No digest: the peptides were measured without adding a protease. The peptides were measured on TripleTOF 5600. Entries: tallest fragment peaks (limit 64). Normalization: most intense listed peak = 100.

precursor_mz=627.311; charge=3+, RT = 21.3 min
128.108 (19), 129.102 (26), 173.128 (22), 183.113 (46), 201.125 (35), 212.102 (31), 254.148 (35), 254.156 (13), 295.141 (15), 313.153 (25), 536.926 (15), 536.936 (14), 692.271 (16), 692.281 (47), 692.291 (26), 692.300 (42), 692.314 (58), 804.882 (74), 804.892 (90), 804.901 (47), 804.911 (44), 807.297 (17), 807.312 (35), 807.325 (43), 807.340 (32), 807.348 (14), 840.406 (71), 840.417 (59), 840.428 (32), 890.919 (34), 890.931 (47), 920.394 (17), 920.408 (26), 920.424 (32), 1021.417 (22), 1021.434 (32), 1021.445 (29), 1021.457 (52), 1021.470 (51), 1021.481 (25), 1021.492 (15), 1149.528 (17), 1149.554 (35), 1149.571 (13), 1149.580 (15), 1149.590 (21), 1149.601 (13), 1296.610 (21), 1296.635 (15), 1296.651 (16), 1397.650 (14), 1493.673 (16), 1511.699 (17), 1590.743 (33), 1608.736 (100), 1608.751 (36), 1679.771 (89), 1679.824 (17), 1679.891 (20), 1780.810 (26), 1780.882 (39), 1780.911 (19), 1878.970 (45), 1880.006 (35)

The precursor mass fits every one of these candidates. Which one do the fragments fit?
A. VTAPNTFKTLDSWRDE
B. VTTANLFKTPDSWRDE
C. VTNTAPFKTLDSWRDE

VTAPNTFKTLDSWRDE, listed as A. Matched b and y ions per candidate: 15 for A, 7 for B and 11 for C.

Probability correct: 99%
Peak annotations: y5 (692.300), y6 +D (807.325), y7 +L (920.408), y8 +T (1021.457), y9 +K (1149.554), y10 +F (1296.610), y11 +T (1397.650), y12 +N (1511.699), y13 +P (1608.751), y13(2+) (804.882), y13(3+) (536.926), y14 +A (1679.824), y14(2+) (840.406), y15 +T (1780.882), y15(2+) (890.931), b2 +VT (201.125), y12-H2O (1493.673), y13-H2O (1590.743), b2-H2O (183.113), b3-H2O (254.148), a2 (173.128), int PNT-H2O (295.141), int PNT (313.153)